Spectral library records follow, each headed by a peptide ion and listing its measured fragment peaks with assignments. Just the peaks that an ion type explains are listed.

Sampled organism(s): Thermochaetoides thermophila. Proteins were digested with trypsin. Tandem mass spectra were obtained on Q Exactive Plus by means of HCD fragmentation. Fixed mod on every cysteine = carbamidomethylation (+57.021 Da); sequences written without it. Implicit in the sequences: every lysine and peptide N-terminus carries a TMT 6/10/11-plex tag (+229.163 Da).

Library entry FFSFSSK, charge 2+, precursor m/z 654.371
mz:931.507 ab:553 <y6+>,
mz:845.437 ab:141 <b5+>,
mz:784.438 ab:434 <y5+>,
mz:766.431 ab:41 <y5-H2O+>,
mz:758.405 ab:128 <b4+>,
mz:740.395 ab:49 <b4-H2O+>,
mz:730.410 ab:76 <a4+>,
mz:697.406 ab:203 <y4+>,
mz:645.370 ab:155 <precursor-H2O++>,
mz:611.338 ab:189 <b3+>,
mz:583.343 ab:49 <a3+>,
mz:550.339 ab:288 <y3+>,
mz:524.306 ab:249 <b2+>,
mz:496.310 ab:81 <a2+>,
mz:463.306 ab:180 <y2+>,
mz:377.238 ab:452 <b1+>,
mz:376.275 ab:493 <y1+>,
mz:349.243 ab:237 <a1+>,
mz:230.170 ab:1000 <whole tag>,
mz:120.080 ab:231 <imm(F)>
Match probability: 99%

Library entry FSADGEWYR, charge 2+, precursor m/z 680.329
mz:1022.477 ab:287 <b7+>,
mz:994.483 ab:104 <a7+>,
mz:983.421 ab:298 <y8+>,
mz:896.386 ab:80 <y7+>,
mz:836.397 ab:879 <b6+>,
mz:825.349 ab:54 <y6+>,
mz:808.402 ab:209 <a6+>,
mz:710.324 ab:1000 <y5+>,
mz:707.354 ab:145 <b5+>,
mz:671.323 ab:113 <precursor-H2O++>,
mz:650.333 ab:762 <b4+>,
mz:535.307 ab:84 <b3+>,
mz:524.260 ab:304 <y3+>,
mz:507.234 ab:74 <y3-NH3+>,
mz:464.270 ab:110 <b2+>,
mz:377.237 ab:201 <b1+>,
mz:349.242 ab:132 <a1+>,
mz:338.181 ab:60 <y2+>,
mz:321.155 ab:222 <y2-NH3+>,
mz:230.170 ab:522 <whole tag>,
mz:175.119 ab:525 <y1+>,
mz:159.091 ab:339 <imm(W)>,
mz:158.092 ab:103 <y1-NH3+>,
mz:136.075 ab:240 <imm(Y)>,
mz:112.087 ab:48 <imm(R-NH3)>
Match probability: 99%

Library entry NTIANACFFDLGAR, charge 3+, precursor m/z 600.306
mz:1170.537 ab:60 <y10+>,
mz:1056.491 ab:149 <y9+>,
mz:985.455 ab:471 <y8+>,
mz:974.489 ab:160 <b7+>,
mz:957.463 ab:84 <b7-NH3+>,
mz:946.494 ab:62 <a7+>,
mz:825.425 ab:1000 <y7+>,
mz:814.461 ab:486 <b6+>,
mz:786.467 ab:83 <a6+>,
mz:743.424 ab:816 <b5+>,
mz:715.429 ab:85 <a5+>,
mz:678.356 ab:903 <y6+>,
mz:629.381 ab:893 <b4+>,
mz:558.344 ab:841 <b3+>,
mz:540.335 ab:56 <b3-H2O+>,
mz:531.288 ab:499 <y5+>,
mz:530.349 ab:106 <a3+>,
mz:514.262 ab:47 <y5-NH3+>,
mz:445.260 ab:698 <b2+>,
mz:416.261 ab:838 <y4+>,
mz:410.170 ab:68 <int FFD>,
mz:399.234 ab:60 <y4-NH3+>,
mz:344.212 ab:89 <b1+>,
mz:308.106 ab:55 <int CF>,
mz:303.177 ab:216 <y3+>,
mz:286.152 ab:69 <y3-NH3+>,
mz:280.111 ab:147 <int CF-CO>,
mz:257.124 ab:89 <int ANA>,
mz:232.074 ab:55 <int AC>,
mz:230.170 ab:231 <whole tag>,
mz:186.087 ab:196 <int AN>,
mz:175.119 ab:266 <y1+>,
mz:158.092 ab:105 <y1-NH3+>,
mz:133.043 ab:258 <imm(C(cam))>,
mz:120.080 ab:711 <imm(F)>
Match probability: 99%